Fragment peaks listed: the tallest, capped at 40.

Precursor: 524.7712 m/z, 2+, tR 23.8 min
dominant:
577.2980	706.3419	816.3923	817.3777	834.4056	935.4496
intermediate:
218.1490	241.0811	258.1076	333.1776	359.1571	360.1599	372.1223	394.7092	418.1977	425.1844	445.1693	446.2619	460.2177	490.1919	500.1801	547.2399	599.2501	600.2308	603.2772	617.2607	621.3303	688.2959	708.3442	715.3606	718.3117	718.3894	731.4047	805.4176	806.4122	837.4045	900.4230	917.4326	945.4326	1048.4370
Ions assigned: 218.1490 = y2 +AK, 333.1776 = y3 +D, 446.2619 = y4 +L, 577.2980 = y5 +M, 706.3419 = y6 +E, 834.4056 = y7 +Q, 935.4496 = y8 +T, 603.2772 = b5, 816.3923 = y7-H2O, 817.3777 = y7-NH3, 917.4326 = y8-H2O, 258.1076 = internal QE, 359.1571 = internal TQE, 360.1599 = internal MLD, 490.1919 = internal TQEM
Possible sequences:
1. ITQEMLDAK	99%
Modifications: none
Elemental formula: C44H77N11O16S
Calculated mass: 1047.5270 Da
Precursor error: +0.8 ppm
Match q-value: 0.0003
Species: Caulobacter vibrioides

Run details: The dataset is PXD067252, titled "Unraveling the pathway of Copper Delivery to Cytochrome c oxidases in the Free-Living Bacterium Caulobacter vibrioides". The sample originates from Caulobacter vibrioides NA1000. The digest was prepared with trypsin. Run on timsTOF Pro.